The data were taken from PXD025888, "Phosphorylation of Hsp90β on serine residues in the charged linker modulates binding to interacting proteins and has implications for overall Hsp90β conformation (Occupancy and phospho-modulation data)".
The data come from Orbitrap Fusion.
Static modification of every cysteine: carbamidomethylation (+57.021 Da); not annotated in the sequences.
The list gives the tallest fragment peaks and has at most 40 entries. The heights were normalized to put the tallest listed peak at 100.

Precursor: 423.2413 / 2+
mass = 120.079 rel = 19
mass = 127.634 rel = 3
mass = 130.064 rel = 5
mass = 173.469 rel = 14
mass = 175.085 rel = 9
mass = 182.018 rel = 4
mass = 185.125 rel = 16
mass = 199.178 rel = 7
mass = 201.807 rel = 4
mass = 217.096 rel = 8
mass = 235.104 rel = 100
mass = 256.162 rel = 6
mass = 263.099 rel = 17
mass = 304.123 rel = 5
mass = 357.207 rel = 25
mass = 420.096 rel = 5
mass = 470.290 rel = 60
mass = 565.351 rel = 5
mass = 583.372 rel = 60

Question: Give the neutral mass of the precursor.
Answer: The m/z less the proton mass (1.00728), all multiplied by 2, is 844.468 Da.

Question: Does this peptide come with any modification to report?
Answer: Yes. Modification(s): a heavy SILAC label on R7.

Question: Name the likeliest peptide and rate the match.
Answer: DFLLTAR(+10) (prob. 99%)

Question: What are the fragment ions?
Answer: 185.125 y1 +R(+10) | 256.162 y2 +A | 357.207 y3 +T | 470.290 y4 +L | 583.372 y5 +L | 263.099 b2 +DF | 235.104 a2 | 120.079 F immonium

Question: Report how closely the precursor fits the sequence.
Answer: From the calculated m/z, 423.2414, an error of -0.2 ppm follows.

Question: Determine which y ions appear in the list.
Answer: y1, y2, y3, y4 and y5.

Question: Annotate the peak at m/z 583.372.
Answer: Assignment for m/z 583.372: y5, i.e. the last 5 residues (LLTAR), charge 1+.

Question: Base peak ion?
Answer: The m/z 235.104 peak is a2, meaning the first 2 residues (DF), charge 1+, minus CO.